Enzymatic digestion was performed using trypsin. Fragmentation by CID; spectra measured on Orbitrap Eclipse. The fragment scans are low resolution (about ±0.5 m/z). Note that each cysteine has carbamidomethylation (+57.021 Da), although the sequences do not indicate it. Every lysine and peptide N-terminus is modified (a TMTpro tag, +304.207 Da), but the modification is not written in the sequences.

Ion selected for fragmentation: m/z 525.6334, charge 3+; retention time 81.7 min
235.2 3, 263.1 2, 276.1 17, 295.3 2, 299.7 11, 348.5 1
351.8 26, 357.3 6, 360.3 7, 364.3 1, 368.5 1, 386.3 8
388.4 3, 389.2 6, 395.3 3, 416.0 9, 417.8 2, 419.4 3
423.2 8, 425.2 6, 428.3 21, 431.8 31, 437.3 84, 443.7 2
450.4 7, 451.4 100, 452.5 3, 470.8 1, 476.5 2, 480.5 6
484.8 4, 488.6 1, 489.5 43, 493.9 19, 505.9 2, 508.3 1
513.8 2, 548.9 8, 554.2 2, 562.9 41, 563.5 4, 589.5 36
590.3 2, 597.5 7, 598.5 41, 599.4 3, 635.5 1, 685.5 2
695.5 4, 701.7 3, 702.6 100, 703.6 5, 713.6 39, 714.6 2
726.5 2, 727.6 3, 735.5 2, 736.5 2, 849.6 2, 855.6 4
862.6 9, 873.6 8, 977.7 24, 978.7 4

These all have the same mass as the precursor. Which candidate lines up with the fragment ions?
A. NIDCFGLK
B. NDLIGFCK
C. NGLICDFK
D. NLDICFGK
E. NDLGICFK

NGLICDFK, listed as C.

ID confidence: high
Ion assignments: y2++ = 299.7 | b4++ = 351.8 | b1+ = 419.4 | b5-H2O++ = 423.2 | y4-H2O++ = 428.3 | b5++ = 431.8 | y4++ = 437.3 | y1+ = 451.4 | y1+ 13C = 452.5 | b2+ = 476.5 | b6-H2O++ = 480.5 | b6++ = 489.5 | y5++ = 493.9 | b7++ = 562.9 | b3+ = 589.5 | y2+ = 598.5 | y2+ 13C = 599.4 | y3-H2O+ = 695.5 | b4+ = 702.6 | b4+ 13C = 703.6 | y3+ = 713.6 | y3+ 13C = 714.6 | b5+ = 862.6 | y4+ = 873.6 | b6+ = 977.7 | b6+ 13C = 978.7